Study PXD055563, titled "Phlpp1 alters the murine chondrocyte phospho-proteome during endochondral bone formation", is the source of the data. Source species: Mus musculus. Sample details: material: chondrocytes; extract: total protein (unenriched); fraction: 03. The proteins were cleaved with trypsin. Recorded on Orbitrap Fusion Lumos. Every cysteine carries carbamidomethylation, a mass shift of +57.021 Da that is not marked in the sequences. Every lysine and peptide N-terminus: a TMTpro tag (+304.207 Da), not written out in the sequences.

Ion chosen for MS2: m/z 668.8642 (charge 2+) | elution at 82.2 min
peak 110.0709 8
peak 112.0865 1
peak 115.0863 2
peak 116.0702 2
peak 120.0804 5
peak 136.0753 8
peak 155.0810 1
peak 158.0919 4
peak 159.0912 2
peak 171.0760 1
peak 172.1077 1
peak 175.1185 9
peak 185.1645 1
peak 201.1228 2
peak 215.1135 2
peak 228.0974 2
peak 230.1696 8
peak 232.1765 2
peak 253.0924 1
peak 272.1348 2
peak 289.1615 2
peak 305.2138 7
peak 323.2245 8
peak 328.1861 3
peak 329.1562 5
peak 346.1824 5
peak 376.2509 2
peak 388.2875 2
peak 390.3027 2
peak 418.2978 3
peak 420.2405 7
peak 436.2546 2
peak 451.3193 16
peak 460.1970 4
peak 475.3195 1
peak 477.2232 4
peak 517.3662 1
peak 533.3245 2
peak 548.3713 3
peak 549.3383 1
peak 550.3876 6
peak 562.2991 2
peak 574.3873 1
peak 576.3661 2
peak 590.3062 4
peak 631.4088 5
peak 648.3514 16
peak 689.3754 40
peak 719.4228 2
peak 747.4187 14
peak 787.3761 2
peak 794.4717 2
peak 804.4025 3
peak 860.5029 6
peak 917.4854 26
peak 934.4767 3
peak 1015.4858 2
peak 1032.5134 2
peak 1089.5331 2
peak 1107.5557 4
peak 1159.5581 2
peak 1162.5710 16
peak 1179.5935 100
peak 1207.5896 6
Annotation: 689.3754 y7, 917.4854 y9, 648.3514 b3, 747.4187 b4, 175.1185 y1, 420.2405 b1, 305.2138 whole tag, 860.5029 b5, 329.1562 y4-NH3, 346.1824 y4, 460.1970 y5-NH3, 590.3062 y6, 158.0919 y1-NH3, 477.2232 y5, 804.4025 y8, 328.1861 internal-IDV, 272.1348 y3-NH3, 719.4228 a4, 533.3245 b2, 215.1135 y2-NH3, 289.1615 y3, 787.3761 y8-NH3, 112.0865 immonium R-NH3
Ranked matches:
* DIDVIMGGGR [99%]
Molecular formula: C50[13C]7H98N14[15N]2O18S
Precursor error: -0.2 ppm
Explained intensity: 41%
Cleavages seen: 8 of 9
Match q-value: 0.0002
Measured neutral mass: 1335.714 Da
Residues whose order the peaks leave open: none